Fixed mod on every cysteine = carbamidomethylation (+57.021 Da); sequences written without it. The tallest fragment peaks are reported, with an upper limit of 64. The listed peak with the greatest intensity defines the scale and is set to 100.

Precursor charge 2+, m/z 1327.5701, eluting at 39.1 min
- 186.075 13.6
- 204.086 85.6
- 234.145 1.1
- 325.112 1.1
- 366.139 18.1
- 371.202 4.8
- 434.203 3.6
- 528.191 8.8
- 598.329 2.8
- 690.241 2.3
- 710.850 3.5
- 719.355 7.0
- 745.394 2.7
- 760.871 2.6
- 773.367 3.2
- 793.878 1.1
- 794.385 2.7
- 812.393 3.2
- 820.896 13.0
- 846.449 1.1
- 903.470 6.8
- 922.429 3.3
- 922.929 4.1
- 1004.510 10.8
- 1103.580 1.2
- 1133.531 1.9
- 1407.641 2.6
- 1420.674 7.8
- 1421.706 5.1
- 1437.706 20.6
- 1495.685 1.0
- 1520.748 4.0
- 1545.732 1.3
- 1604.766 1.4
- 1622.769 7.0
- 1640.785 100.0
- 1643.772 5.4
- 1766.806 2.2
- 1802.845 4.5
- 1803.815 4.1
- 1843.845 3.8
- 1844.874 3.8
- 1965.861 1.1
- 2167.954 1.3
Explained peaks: 186.075 is HexNAc-H2O oxonium | 204.086 is HexNAc oxonium | 234.145 is y2 | 366.139 is HexHexNAc oxonium | 371.202 is y3 | 434.203 is b4 | 528.191 is Hex2HexNAc oxonium | 598.329 is y5 | 719.355 is Y0++ | 745.394 is y6 | 820.896 is Y1++ | 846.449 is y7 | 903.470 is y8 | 922.429 is Y2++ | 922.929 is Y2++ 13C | 1004.510 is y9 | 1103.580 is y10 | 1437.706 is Y0 | 1640.785 is Y1 | 1843.845 is Y2 | 2167.954 is Y4
Best candidate: GYN[Glycan:HexNAc2Hex5]VTGTFNIHSK
ID confidence: 90%
Modifications: an N-glycan of composition HexNAc2Hex5 on N3
Chemical formula: C110H172N20O55
Precursor error: -0.8 ppm
Source protein: Apolipophorins (100120378, A0A7M7G5E8)
Measured neutral mass: 2653.126 Da
Order not shown by the fragments: G1-N3, N9-I10, S12-K13

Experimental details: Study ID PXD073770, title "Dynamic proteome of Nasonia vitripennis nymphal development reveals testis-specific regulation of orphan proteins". The sample under study is from Nasonia vitripennis. Enzyme used for proteolysis: trypsin. The instrument was Q Exactive HF.